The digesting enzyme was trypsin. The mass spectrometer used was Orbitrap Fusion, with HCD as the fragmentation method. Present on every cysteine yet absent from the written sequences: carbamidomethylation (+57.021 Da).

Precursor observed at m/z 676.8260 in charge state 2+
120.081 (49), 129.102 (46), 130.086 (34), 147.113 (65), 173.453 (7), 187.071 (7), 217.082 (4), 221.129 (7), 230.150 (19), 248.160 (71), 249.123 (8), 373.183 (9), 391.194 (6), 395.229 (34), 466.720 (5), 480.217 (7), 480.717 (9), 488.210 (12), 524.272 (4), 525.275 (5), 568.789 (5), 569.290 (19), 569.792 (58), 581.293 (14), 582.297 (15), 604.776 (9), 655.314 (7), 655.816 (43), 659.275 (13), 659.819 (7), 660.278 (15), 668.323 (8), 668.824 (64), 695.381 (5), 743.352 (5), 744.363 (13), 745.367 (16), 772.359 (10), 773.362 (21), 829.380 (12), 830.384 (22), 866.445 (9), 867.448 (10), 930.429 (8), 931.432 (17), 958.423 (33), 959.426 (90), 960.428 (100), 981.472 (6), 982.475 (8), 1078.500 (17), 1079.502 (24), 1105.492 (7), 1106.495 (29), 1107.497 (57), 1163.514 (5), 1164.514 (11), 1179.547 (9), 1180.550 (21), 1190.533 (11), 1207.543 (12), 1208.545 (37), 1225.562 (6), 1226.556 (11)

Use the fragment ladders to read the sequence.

Since the precursor at m/z 676.8260 has charge 2+, its neutral mass is 1351.637 Da.

Reading from the C-terminal end, the y series starts at water plus a proton (19.018):
y1 147.113: +128.095 = K
y2 248.160: +101.047 = T
y3 395.229: +147.069 = F
y4 524.272: +129.043 = E
y5 581.293: +57.021 = G
Interval from the last y ion to the full peptide (MH+): 771.35 = residues left unassigned

Reading the b ions from the N-terminus, with a proton (1.007) as the start:
b2 217.082: +216.075 = a mass that would fit D + T, or E + S
b3 373.183: +156.101 = R
b4 488.210: +115.027 = D
b6 659.275: +171.065 = a mass that would fit G + N
b7 772.359: +113.084 = L/I
b8 829.380: +57.021 = G
b9 958.423: +129.043 = E
b10 1105.492: +147.069 = F
Final b -> MH+ less water: 229.14 = a mass that would fit K + T

From these steps alone: {216.075}RD{171.065}LGEFTK. Read L as L or I.

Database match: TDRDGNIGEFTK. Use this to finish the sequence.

216.075 Da is TD, whose residues add up to 216.075.
171.065 Da is GN, whose residues add up to 171.064.
Calculated mass 1351.637 Da; observed 1351.637 Da.

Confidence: secure, 99%
Fragment annotation: 248.160 is y2; 147.113 is y1; 120.081 is Imm-F; 129.102 is y1-H2O; 395.229 is y3; 130.086 is y1-NH3; 958.423 is b9; 230.150 is y2-H2O; 581.293 is y5; 659.275 is b6; 744.363 is a7; 488.210 is b4; 829.380 is b8; 772.359 is b7; 373.183 is b3; 930.429 is a9; 1105.492 is b10; 568.789 is y10++; 524.272 is y4; 217.082 is b2